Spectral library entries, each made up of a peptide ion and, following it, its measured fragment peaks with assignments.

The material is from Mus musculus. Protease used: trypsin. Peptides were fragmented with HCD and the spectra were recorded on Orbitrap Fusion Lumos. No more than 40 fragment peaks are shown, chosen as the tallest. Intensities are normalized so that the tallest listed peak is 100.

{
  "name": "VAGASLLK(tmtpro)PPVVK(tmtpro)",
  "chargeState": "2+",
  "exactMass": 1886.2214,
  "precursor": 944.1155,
  "MZ": [149.114, 149.123, 149.132, 149.141, 149.151, 149.161, 149.170, 149.179, 149.197, 178.258, 178.267, 228.134, 230.170, 294.181, 305.215, 311.171, 323.225, 348.257, 368.193, 382.209, 388.288, 393.250, 410.240, 451.320, 461.305, 471.293, 481.279, 499.289, 546.396, 550.391, 638.436, 688.447, 746.511, 825.556, 843.563, 875.573, 1016.678, 1044.673, 1276.864, 1284.855],
  "y": [4.2, 4.3, 7.5, 13.0, 21.4, 10.3, 4.8, 4.0, 3.8, 16.1, 5.1, 6.0, 18.6, 4.1, 39.0, 4.2, 8.7, 9.1, 4.1, 4.0, 45.9, 5.4, 8.2, 33.9, 9.9, 6.2, 4.8, 3.7, 4.9, 18.2, 5.9, 5.8, 26.8, 5.3, 100.0, 4.8, 7.0, 30.0, 4.3, 3.5],
  "ann": ["", "", "", "", "", "", "", "", "", "", "", "b3", "", "int. PPV", "cleaved tag", "", "", "", "b5-H2O", "", "", "int. PPVV", "", "y1", "", "a6", "b6-H2O", "b6", "int. LK(tmtpro)", "y2", "y6^2", "", "y4", "", "y5", "", "a8", "b8", "", ""]
}
P(correct): 0.99